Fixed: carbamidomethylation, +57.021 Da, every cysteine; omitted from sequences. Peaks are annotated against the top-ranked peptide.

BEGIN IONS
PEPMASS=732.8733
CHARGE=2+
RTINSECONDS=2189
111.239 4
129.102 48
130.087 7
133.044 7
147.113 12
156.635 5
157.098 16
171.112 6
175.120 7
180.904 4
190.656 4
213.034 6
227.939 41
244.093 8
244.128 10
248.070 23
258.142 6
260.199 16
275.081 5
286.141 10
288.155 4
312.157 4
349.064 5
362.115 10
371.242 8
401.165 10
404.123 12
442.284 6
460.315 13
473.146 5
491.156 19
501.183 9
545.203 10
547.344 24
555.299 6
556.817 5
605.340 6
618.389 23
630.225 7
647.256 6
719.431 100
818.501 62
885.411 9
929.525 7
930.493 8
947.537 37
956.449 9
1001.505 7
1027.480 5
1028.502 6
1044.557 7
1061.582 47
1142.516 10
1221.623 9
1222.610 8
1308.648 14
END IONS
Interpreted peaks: [(129.102, "a2"), (130.087, "y1-NH3"), (133.044, "imm C(cam)"), (147.113, "y1"), (157.098, "b2"), (244.093, "NE internal"), (244.128, "b3"), (248.070, "SC internal"), (260.199, "y2"), (275.081, "CN internal"), (288.155, "SSL internal"), (362.115, "SCN internal"), (404.123, "CNE internal"), (460.315, "y4"), (491.156, "SCNE internal"), (501.183, "b5-NH3"), (547.344, "y5"), (618.389, "y6"), (630.225, "b6-NH3"), (647.256, "b6"), (719.431, "y7"), (818.501, "y8"), (929.525, "y9-H2O"), (947.537, "y9"), (1044.557, "y10-NH3"), (1061.582, "y10"), (1221.623, "y11"), (1308.648, "y12")]
Possible sequences: {"GVSCNEVTASSLIK": 0.99}
PTMs: only the fixed ones
Chemical formula: C60H105N17O23S
Theoretical neutral mass: 1463.7290 Da
Mass error: +2.1 ppm
Intensity explained: 72%
Bond coverage: 11 of 13
From protein: Beta-adducin isoform X1 (Add2, A0AAX6PF36)
Residues the ladder does not order: G1-V2, S11-L12

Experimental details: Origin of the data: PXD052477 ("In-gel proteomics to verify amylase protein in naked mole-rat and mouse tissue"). The study covers Mus musculus and Heterocephalus glaber. Sample conditions: extract: in-gel tryptic digest. Digestion: trypsin. The measurements used Orbitrap Exploris 480 as the mass spectrometer and HCD for fragmentation.